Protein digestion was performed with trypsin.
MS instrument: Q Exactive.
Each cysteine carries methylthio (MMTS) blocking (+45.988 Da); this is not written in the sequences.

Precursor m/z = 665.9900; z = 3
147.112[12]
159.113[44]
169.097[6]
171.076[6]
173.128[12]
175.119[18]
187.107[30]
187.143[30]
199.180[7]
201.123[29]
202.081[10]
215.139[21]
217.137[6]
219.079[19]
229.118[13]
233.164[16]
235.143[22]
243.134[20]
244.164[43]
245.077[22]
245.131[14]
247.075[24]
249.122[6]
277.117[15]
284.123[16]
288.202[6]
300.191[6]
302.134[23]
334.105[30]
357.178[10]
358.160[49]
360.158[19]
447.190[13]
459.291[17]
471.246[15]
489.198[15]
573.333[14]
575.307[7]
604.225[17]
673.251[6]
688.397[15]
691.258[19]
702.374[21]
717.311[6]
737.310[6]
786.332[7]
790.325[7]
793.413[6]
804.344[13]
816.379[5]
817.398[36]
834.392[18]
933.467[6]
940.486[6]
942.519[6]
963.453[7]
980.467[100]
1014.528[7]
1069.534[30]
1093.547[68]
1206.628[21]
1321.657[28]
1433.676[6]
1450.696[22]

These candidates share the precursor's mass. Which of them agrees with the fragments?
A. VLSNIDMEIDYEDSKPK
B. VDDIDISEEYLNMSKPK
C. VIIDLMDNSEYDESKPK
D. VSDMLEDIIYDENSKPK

D, which is VSDMLEDIIYDENSKPK. b and y ion matches: 4 for A, 3 for B, 3 for C and 14 for D.

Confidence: firm, 99%
Interpreted peaks:
ion	m/z
y8	980.47
y9	1093.55
int(LED)	358.16
a2	159.11
y2	244.16
y7	817.40
b2	187.11
int(SDM)	334.11
int(DI-CO)	201.12
y11	1321.66
int(DM)	247.08
b3	302.13
y12	1450.70
int(ED)	245.08
y6	702.37
int(LE-CO)	215.14
y10	1206.63
int(LE)	243.13
int(DM-CO)	219.08
int(DML)	360.16
y4	459.29
b3-H2O	284.12
int(LEDI)	471.25
int(DMLE)	489.20
y5	573.33
int(ML)	245.13
int(DI)	229.12
int(SDML)	447.19
y1	147.11
int(NS)	202.08
b7	790.33
b2-H2O	169.10
int(ML-CO)	217.14
y12-NH3	1433.68